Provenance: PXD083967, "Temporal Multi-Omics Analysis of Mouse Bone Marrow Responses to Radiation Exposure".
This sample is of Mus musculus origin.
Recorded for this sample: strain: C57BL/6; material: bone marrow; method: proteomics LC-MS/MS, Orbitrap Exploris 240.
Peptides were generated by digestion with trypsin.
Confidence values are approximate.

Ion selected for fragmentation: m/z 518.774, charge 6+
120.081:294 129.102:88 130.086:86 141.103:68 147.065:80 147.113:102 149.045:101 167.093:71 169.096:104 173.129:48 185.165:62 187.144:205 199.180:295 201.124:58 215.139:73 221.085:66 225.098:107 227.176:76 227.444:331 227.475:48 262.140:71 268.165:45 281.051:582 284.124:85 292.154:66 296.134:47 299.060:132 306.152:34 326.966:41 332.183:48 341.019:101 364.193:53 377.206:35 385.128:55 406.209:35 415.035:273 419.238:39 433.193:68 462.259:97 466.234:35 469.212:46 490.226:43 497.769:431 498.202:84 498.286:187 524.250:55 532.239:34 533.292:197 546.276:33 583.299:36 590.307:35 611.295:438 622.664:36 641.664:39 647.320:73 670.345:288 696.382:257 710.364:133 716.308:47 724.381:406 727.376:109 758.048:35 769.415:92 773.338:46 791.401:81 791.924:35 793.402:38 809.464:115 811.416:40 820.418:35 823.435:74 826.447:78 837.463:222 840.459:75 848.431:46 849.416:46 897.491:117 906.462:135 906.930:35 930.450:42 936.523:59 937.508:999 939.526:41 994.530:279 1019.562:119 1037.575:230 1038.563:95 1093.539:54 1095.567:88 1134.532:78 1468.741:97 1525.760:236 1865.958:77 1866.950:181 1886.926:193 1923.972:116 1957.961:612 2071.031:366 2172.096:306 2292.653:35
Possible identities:
1. LLSHC(cam)LLVTLASHHPADFTPAVH(cam)ASLDK | 70%
Peaks accounted for: {"y1": 147.113, "y2": 262.140, "y4": 462.259, "y5": 533.292, "y6": 727.376, "y6++": 364.193, "y7": 826.447, "y8": 897.491, "y9": 994.530, "y9++": 497.769, "y9+++": 332.183, "y10": 1095.567, "y14": 1525.760, "y17": 1886.926, "y18": 1957.961, "y19": 2071.031, "y20": 2172.096, "b2": 227.176, "b5": 611.295, "b5++": 306.152, "b6": 724.381, "b7": 837.463, "b7++": 419.238, "b8": 936.523, "b9": 1037.575, "b14++": 791.924, "b15++": 840.459, "b17": 1865.958, "b17+++": 622.664, "y1-H2O": 129.102, "y1-NH3": 130.086, "y12-H2O++": 670.345, "b9-H2O": 1019.562, "a2": 199.180, "a5": 583.299, "a6": 696.382, "internal PA-CO": 141.103, "internal PA": 169.096, "internal LS-CO": 173.129, "internal TL-CO": 187.144, "internal LS": 201.124, "internal TL": 215.139, "internal SH": 225.098, "internal PAV": 268.165, "internal PAD": 284.124, "internal ASH": 296.134, "internal SHC(cam)": 385.128, "internal ASHH": 433.193, "internal PADFT": 532.239, "imm. F": 120.081}